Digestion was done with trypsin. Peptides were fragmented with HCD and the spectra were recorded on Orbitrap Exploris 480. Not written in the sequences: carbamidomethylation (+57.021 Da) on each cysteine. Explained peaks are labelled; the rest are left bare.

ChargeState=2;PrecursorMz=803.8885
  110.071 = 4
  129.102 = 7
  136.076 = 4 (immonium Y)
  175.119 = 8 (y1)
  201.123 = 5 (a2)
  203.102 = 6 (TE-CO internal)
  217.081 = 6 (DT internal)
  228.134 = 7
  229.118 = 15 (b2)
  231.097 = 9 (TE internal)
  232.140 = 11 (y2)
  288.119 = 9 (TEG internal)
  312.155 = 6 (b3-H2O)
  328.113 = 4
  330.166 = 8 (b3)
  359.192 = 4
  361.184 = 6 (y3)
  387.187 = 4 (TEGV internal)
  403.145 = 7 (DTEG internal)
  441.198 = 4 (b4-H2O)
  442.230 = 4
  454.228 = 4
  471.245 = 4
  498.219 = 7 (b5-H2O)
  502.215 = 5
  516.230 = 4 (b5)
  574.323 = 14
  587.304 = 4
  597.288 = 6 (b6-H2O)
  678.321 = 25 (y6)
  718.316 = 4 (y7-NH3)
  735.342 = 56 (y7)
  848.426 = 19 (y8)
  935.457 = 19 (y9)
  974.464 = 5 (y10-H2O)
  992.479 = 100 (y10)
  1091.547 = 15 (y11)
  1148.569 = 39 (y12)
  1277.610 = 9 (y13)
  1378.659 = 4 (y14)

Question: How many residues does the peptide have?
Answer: The peptide has 16 residues.

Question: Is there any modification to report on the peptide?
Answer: No, none to report.

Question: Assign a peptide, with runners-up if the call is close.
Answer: LDTEGVGSLGPGYEGR
Confidence in the match: high

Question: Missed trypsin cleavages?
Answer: No, none.